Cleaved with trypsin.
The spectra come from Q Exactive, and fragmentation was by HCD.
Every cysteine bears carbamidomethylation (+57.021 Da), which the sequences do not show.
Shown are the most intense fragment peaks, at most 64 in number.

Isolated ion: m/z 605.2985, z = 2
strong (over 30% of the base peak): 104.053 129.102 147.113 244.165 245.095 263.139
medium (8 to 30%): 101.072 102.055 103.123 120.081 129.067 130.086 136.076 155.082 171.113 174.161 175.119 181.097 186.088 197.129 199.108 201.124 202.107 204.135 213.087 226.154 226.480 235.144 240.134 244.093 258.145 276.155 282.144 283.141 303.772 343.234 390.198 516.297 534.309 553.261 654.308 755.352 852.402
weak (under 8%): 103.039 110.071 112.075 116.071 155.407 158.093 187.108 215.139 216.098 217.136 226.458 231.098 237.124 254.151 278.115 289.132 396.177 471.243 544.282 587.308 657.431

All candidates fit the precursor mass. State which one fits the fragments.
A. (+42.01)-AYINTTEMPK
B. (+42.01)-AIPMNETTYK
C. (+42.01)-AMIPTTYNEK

Best fit: C

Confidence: probable, 90%
Fragment annotation: imm. E = 102.06 | imm. M = 104.05 | y1-18 = 129.10 | y1-17 = 130.09 | imm. Y = 136.08 | y1 = 147.11 | b2 = 245.10 | y2-18 = 258.15 | y2 = 276.16 | y3 = 390.20 | y4 = 553.26 | y5 = 654.31 | y6 = 755.35 | y7 = 852.40